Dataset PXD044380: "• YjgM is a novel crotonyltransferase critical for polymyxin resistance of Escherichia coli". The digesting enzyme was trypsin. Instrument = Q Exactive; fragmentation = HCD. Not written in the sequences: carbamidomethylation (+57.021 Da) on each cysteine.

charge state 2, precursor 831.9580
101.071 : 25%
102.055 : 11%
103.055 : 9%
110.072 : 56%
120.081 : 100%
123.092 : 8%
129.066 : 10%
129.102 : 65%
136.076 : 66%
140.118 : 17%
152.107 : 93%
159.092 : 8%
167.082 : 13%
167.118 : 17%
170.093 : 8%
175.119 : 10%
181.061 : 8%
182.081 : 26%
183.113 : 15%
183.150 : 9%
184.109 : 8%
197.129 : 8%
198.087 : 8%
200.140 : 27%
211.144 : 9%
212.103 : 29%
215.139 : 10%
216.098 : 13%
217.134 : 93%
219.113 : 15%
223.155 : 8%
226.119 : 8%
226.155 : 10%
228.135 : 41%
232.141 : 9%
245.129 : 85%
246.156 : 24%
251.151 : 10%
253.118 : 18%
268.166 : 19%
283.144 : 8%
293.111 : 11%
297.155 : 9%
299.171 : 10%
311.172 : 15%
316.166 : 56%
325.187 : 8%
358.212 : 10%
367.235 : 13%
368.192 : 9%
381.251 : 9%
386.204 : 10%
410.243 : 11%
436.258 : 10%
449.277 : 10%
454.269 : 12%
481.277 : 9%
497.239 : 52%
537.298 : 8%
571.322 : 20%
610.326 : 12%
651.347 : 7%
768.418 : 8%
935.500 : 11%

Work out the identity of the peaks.
mz,ion
182.081,y(1) +Y
253.118,y(2) +A
497.239,y(4) +PF
610.326,y(5) +L
129.066,b(2) +GA
228.135,b(3) +V
299.171,b(4) +A
386.204,b(5) +S
368.192,b(5)-H2O
481.277,b(6)-H2O
101.071,a(2)
200.140,a(3)
316.166,internal-PFA
358.212,internal-LPF
367.235,internal-VAK[Crotonyl]
381.251,internal-AK[Crotonyl]L
454.269,internal-SVAK[Crotonyl]
120.081,Imm-F
136.076,Imm-Y

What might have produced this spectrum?
GAVASLTSVAK[Crotonyl]LPFAY
Match confidence: 90%